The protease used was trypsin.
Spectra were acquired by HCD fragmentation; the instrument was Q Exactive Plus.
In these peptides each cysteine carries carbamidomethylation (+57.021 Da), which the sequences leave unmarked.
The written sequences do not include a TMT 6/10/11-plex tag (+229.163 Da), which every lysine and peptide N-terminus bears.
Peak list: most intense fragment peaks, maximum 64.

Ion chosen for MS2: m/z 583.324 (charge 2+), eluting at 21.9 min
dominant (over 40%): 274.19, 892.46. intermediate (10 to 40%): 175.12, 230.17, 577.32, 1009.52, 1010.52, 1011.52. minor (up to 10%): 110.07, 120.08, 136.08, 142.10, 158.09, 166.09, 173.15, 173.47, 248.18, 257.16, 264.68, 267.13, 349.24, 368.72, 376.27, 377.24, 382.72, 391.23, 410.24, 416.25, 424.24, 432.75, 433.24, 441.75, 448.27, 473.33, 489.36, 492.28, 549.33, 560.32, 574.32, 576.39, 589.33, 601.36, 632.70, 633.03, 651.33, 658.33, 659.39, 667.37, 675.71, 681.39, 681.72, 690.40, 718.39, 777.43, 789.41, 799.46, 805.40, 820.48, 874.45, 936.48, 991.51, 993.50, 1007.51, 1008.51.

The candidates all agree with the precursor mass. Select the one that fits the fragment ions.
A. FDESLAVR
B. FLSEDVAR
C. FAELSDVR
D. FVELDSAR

Final answer: C, FAELSDVR. Matched fragment ions of the b and y series: 6 for A, 4 for B, 10 for C and 4 for D.

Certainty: 99%
Assigned peaks: 175.12 y(1)+ | 274.19 y(2)+ | 589.33 y(5)+ | 789.41 y(7)+ | 377.24 b(1)+ | 448.27 b(2)+ | 577.32 b(3)+ | 690.40 b(4)+ | 777.43 b(5)+ | 892.46 b(6)+ | 158.09 y(1)-NH3+ | 257.16 y(2)-NH3+ | 874.45 b(6)-H2O+ | 349.24 a(1)+ | 549.33 a(3)+ | 574.32 p-H2O++ | 120.08 imm F | 230.17 whole tag